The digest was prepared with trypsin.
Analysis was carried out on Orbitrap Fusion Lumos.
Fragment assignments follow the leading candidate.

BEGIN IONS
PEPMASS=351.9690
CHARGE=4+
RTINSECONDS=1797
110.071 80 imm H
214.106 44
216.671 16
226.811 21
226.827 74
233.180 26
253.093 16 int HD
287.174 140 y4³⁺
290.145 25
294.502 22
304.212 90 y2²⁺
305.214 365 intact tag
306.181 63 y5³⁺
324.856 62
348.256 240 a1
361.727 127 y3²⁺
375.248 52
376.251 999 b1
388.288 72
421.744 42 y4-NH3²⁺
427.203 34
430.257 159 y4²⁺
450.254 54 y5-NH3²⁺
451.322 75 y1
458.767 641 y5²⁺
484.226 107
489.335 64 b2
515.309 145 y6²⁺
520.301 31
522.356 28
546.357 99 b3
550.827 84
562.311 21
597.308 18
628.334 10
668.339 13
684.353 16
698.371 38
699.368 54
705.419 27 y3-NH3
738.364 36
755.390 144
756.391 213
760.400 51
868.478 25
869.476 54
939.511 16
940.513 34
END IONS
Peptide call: (+304.21)-ALGHDRK(+304.21) 99%
Modifications: a TMTpro tag on the N-terminus and a TMTpro tag on K7; Matched intensity: 70%